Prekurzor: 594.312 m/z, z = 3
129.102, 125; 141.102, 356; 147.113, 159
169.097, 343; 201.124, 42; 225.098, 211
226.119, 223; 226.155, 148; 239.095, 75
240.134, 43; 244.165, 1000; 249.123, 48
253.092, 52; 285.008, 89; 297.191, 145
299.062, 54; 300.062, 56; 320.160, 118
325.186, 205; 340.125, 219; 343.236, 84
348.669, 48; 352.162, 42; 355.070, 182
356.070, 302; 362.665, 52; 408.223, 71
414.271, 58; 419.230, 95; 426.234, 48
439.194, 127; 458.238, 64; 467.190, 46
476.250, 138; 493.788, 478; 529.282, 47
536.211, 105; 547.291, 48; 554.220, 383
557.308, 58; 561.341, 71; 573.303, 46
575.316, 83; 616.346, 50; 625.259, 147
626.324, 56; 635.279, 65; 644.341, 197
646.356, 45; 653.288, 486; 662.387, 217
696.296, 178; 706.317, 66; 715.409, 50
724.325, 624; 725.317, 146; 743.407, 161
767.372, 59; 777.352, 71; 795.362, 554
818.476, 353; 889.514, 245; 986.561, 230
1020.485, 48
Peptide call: SHDVDVAAPAGVTFAVPK
Probability correct: 0.99
PTMs: none; Calculated monoisotopic mass: 1779.9155 Da; Matched intensity: 76%; Cleavages seen: 15 of 17; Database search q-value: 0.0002; Protein match: Large ribosomal subunit protein uL6 (rplF, B8H4E9); Position in protein: 110-127; Protein's organism: Caulobacter vibrioides; Observed mass: 1779.914 Da; Cleavage: one end was not made by the enzyme
Labelled peaks: y1-H2O at 129.102; internal-AP-CO at 141.102; y1 at 147.113; internal-AP at 169.097; internal-VT at 201.124; b2 at 225.098; internal-PAG at 226.119; y2-H2O at 226.155; internal-AAP at 240.134; y2 at 244.165; internal-TF at 249.123; internal-HD at 253.092; internal-TFA at 320.160; internal-PAGV at 325.186; b3 at 340.125; y3 at 343.236; internal-HDV at 352.162; b7++ at 362.665; y4 at 414.271; internal-VTFA at 419.230; internal-PAGVT at 426.234; b4 at 439.194; internal-HDVD at 467.190; y10++ at 493.788; b5-H2O at 536.211; b5 at 554.220; y5 at 561.341; internal-PAGVTF at 573.303; b6-H2O at 635.279; b6 at 653.288; y6 at 662.387; b7-H2O at 706.317; b7 at 724.325; a8 at 767.372; b8-H2O at 777.352; b8 at 795.362; y8 at 818.476; y9 at 889.514; y10 at 986.561

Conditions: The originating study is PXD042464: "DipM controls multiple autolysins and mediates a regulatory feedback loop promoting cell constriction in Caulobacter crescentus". Material from Caulobacter vibrioides was analysed. Sample conditions: strain: NA1000 derivative; material: cells; extract: anti-FLAG co-immunoprecipitation after formaldehyde crosslinking. Digestion of the proteins employed trypsin. Spectra from Q Exactive Plus, fragmentation method HCD.